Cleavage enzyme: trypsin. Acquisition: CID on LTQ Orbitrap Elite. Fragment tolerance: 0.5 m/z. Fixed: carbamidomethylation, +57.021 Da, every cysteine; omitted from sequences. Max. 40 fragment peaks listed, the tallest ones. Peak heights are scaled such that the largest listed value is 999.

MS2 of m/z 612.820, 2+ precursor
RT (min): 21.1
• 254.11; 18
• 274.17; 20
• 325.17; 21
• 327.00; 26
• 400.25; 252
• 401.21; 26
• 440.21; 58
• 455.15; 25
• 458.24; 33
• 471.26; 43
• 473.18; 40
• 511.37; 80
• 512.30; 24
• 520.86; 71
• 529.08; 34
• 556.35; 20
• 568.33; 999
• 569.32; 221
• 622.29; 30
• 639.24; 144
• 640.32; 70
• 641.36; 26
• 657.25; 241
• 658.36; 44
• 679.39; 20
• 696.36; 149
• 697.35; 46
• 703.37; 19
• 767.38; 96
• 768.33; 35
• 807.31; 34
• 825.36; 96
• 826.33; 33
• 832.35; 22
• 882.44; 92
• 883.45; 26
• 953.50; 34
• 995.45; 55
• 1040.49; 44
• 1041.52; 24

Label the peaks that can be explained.
y3+ (400.25), y4+ (471.26), y5+ (568.33), y6+ (696.36), y7+ (767.38), y8+ (882.44), y9+ (953.50), y10+ (1040.49), y10++ (520.86), b5+ (458.24), b7+ (657.25), b9+ (825.36), y6-NH3+ (679.39), b3-H2O+ (254.11), b4-H2O+ (325.17), b5-H2O+ (440.21), b6-H2O+ (511.37), b7-H2O+ (639.24), b9-H2O+ (807.31), y3+ isotope (401.21), b6-H2O+ isotope (512.30), y5+ isotope (569.32), b7+ isotope (658.36), y6+ isotope (697.35), y7+ isotope (768.33), b9+ isotope (826.33), y8+ isotope (883.45), y10+ isotope (1041.52)

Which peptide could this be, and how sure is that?
LASADAQPAPQR (99%)

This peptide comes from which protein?
Type IV leader peptidase family protein (MXAN_3105, Q1D7R5, Myxococcus xanthus), residues 144 to 155.

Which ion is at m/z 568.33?
What appears at m/z 568.33 is y5+, namely the last 5 residues (PAPQR), charge 1+.

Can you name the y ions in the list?
y3, y4, y5, y6, y7, y8, y9 and y10.